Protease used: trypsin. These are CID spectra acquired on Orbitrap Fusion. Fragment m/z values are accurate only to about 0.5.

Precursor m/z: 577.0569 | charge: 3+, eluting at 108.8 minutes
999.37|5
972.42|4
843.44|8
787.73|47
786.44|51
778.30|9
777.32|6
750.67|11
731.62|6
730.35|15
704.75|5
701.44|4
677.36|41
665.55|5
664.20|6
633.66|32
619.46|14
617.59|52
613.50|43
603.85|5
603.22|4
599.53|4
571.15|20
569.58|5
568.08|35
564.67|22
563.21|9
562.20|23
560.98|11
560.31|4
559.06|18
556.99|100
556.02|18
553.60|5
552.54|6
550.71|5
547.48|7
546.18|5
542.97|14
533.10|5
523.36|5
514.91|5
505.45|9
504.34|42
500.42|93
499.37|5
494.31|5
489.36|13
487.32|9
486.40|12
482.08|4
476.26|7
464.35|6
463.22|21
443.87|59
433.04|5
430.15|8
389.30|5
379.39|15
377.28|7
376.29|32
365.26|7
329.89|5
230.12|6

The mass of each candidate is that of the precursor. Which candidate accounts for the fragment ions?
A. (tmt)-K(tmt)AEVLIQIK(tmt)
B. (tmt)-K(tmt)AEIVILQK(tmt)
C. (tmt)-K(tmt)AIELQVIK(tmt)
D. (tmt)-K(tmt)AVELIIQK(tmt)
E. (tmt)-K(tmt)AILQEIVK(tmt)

D
The number of matched b and y ions is 13 for A, 12 for B, 5 for C, 16 for D and 4 for E.

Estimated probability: 99%
What each peak is: 329.89 [b2++]; 376.29 [y1]; 377.28 [y1 iso1]; 379.39 [b3++]; 443.87 [b4++]; 486.40 [y2-H2O]; 500.42 [b5++]; 504.34 [y2]; 505.45 [y2 iso1]; 556.99 [b6++]; 571.15 [prec-H2O+++]; 613.50 [b7++]; 617.59 [y3]; 677.36 [b8++]; 730.35 [y4]; 843.44 [y5]